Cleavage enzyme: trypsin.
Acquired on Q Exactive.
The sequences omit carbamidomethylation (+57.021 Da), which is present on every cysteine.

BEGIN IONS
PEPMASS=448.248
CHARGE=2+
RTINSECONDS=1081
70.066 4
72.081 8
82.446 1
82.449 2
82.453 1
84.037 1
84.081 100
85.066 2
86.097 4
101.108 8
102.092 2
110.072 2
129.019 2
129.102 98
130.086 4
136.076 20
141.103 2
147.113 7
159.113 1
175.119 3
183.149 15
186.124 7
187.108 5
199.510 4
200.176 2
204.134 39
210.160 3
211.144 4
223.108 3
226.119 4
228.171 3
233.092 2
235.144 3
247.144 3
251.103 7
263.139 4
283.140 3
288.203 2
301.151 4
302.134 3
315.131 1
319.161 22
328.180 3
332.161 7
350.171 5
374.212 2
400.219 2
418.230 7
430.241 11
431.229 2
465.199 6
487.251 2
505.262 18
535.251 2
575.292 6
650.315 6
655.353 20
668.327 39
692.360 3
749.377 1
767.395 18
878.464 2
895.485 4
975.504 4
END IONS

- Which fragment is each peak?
  * 72.081 = immonium V
* 84.081 = immonium K-NH3
* 101.108 = a_1+
* 129.102 = y_1-H2O+
* 130.086 = y_1-NH3+
* 136.076 = immonium Y
* 147.113 = y_1+
* 186.124 = y_2-H2O+
* 187.108 = y_2-NH3+
* 200.176 = a_2+
* 204.134 = y_2+
* 210.160 = b_2-H2O+
* 211.144 = b_2-NH3+
* 228.171 = b_2+
* 301.151 = y_3-H2O+
* 302.134 = y_3-NH3+
* 319.161 = y_3+
* 332.161 = VYS-H2O internal
* 350.171 = VYS internal
* 400.219 = y_4-H2O+
* 418.230 = y_4+
* 465.199 = YSVD internal
* 487.251 = y_5-H2O+
* 505.262 = y_5+
* 650.315 = y_6-H2O+
* 668.327 = y_6+
* 692.360 = b_6+
* 749.377 = b_7+
* 767.395 = y_7+
* 895.485 = precursor+

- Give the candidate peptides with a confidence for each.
  KVYSVDGK 99%

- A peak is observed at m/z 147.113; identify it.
  Ion: y_1+. m/z: 147.113. Corresponds to the last residue (K), charge 1+.

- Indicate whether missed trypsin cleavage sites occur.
  1 skipped, after K1.

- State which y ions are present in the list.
  y1, y2, y3, y4, y5, y6 and y7.

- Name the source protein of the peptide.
  Large ribosomal subunit protein uL4 (rplD, A0A0B7H216, Treponema phagedenis), residues 4 to 11 (other genes whose proteins hold it: 1).